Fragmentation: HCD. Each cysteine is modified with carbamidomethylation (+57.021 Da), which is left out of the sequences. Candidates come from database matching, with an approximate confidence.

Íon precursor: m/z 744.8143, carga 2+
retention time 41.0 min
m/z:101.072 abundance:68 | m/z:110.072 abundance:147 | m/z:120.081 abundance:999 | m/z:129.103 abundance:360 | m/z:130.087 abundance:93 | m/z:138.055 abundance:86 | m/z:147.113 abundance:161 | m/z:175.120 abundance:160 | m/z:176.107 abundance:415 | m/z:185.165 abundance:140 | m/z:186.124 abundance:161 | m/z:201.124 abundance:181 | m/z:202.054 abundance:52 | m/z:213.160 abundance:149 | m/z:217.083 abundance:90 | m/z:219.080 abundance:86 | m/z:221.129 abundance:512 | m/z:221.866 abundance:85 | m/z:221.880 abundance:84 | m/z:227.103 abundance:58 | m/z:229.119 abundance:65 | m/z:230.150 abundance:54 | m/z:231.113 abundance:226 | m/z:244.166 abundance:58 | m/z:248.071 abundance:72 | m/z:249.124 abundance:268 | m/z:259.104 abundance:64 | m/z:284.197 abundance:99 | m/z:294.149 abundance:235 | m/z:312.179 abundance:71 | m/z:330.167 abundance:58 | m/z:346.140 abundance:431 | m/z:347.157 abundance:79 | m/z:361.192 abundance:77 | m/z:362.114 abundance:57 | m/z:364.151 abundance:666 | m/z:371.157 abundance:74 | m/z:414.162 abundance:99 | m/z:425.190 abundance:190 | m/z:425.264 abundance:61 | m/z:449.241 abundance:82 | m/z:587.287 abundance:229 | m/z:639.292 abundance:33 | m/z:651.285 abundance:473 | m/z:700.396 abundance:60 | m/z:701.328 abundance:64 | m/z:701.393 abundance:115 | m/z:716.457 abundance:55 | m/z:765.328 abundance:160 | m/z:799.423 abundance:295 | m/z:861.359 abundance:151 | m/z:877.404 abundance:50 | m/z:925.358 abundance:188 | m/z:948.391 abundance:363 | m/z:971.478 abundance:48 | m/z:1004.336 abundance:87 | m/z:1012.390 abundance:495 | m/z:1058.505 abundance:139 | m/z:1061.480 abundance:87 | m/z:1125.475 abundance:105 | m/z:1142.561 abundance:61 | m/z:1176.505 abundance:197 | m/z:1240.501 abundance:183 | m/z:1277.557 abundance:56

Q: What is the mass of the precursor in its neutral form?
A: From (m/z − 1.00728) × 2 we get 1487.614 Da.

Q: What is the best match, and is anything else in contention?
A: FTDLSCNPEMM[Oxidation]K
Certainty: highly likely
Next best: none found

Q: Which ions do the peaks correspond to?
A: 147.113 [y1] | 294.149 [y2] | 425.190 [y3] | 651.285 [y5] | 765.328 [y6] | 925.358 [y7] | 1012.390 [y8] | 1125.475 [y9] | 1240.501 [y10] | 249.124 [b2] | 364.151 [b3] | 129.103 [y1-H2O] | 130.087 [y1-NH3] | 230.150 [y2-CH4SO] | 361.192 [y3-CH4SO] | 587.287 [y5-CH4SO] | 701.328 [y6-CH4SO] | 861.359 [y7-CH4SO] | 948.391 [y8-CH4SO] | 1061.480 [y9-CH4SO] | 1176.505 [y10-CH4SO] | 1277.557 [y11-CH4SO] | 231.113 [b2-H2O] | 346.140 [b3-H2O] | 221.129 [a2] | 201.124 [internal LS] | 217.083 [internal TD] | 227.103 [internal PE] | 229.119 [internal DL] | 248.071 [internal SC] | 330.167 [internal TDL] | 362.114 [internal SCN] | 120.081 [immonium F]

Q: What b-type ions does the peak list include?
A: b2 and b3.

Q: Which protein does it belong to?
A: BRO1 domain-containing protein BROX (BROX, Q5VW32), residues 47 to 58.

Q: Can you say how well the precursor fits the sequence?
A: Using the theoretical m/z of 744.8120, one obtains an error of +3.1 ppm.

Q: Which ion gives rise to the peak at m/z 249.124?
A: Ion: b2. m/z: 249.124. Corresponds to the first 2 residues (FT), charge 1+.